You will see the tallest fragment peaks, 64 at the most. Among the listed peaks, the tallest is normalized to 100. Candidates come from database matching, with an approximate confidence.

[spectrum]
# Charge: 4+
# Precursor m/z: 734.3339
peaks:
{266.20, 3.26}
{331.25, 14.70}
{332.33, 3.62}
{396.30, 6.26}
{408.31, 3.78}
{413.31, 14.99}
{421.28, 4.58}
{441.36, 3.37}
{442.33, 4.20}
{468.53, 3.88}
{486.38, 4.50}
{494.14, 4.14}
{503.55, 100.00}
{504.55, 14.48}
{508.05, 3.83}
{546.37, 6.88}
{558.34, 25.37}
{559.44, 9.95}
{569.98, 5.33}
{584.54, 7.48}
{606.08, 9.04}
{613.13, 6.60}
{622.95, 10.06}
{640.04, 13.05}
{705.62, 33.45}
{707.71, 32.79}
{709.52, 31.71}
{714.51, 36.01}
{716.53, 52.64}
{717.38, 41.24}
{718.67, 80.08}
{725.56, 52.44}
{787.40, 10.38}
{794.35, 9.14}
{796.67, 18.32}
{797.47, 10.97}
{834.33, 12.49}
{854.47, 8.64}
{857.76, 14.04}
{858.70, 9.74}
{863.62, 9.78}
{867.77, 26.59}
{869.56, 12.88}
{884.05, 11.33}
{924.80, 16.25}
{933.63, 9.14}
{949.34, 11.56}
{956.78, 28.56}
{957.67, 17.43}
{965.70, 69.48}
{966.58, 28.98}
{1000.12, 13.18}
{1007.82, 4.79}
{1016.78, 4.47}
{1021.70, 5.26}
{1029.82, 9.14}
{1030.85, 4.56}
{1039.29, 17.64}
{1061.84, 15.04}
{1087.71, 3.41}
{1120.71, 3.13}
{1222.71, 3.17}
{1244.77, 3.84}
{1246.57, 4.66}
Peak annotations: 503.55: y9++, 718.67: b12++, 965.70: b16++, 709.52: b12-H2O++, 867.77: y15++, 558.34: y5+, 796.67: y20+++, 1039.29: b17++, 1061.84: y18++, 331.25: y3+, 834.33: b14-H2O++ or y21+++, 949.34: y16++, 559.44: y5+ isotope, 546.37: y14+++, 442.33: y4-NH3+, 441.36: y4-H2O+, 1120.71: y10+
Proposed peptides: {"N(+0.98)GNM(+15.99)NHKPQYPHSYEDFKGDVQPSK": 0.40, "NGNM(+15.99)NHKPQ(+0.98)YPHSYEDFKGDVQPSK": 0.20, "NGN(+0.98)M(+15.99)NHKPQYPHSYEDFKGDVQPSK": 0.10, "NGNM(+15.99)N(+0.98)HKPQYPHSYEDFKGDVQPSK": 0.10}
Localization is not certain.
Observed mass: 2933.306 Da

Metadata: The sample analysed here came from Arabidopsis thaliana. The proteins had been digested by trypsin. Note that the instrument was LTQ Orbitrap Velos. Fragment masses are of low resolution, good to about 0.5 m/z.